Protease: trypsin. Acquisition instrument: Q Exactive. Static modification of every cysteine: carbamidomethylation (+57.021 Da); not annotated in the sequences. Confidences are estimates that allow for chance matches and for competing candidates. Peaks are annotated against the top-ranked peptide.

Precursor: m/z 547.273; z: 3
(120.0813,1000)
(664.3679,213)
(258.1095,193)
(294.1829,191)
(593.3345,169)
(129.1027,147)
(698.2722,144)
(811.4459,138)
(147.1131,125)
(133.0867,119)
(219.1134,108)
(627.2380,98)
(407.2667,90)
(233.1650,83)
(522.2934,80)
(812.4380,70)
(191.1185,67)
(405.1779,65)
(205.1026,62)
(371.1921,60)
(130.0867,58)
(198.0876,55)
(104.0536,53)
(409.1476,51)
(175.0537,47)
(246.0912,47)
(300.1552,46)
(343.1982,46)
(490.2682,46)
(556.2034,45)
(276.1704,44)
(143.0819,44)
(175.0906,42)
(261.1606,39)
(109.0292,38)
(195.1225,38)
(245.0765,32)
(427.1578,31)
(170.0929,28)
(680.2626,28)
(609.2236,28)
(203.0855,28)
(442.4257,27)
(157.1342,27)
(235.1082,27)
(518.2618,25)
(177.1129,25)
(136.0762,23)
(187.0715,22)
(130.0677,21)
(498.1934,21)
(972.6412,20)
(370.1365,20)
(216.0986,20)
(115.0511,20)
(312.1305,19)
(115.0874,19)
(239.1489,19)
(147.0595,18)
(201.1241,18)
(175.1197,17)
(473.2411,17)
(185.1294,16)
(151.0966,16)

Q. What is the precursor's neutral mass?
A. With 1.00728 as the proton mass, (m/z − 1.00728) × 3 = 1638.797 Da.

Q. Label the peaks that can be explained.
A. 120.08 = imm. F; 664.37 = y6+; 258.11 = internal-AAD; 294.18 = y2+; 593.33 = y5+; 129.10 = y1-H2O+; 698.27 = b9-H2O+; 147.11 = y1+; 219.11 = internal-FA; 627.24 = b8-H2O+; 407.27 = y3+; 233.17 = internal-LF-CO; 522.29 = y4+; 191.12 = internal-FA-CO; 405.18 = internal-FAAD; 371.19 = internal-AADL; 130.09 = y1-NH3+; 198.09 = b3-H2O+; 300.16 = internal-ADL; 556.20 = b7-H2O+; 276.17 = y2-H2O+; 143.08 = internal-AA; 261.16 = internal-LF; 245.08 = internal-DE; 427.16 = b6-H2O+; 157.13 = internal-AL-CO; 187.07 = internal-AD; 216.10 = b3+; 115.05 = b2+; 312.13 = b5-H2O+; 115.09 = internal-AA-CO; 185.13 = internal-AL

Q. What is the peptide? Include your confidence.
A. GGTGGDEAALFAADLFK - very high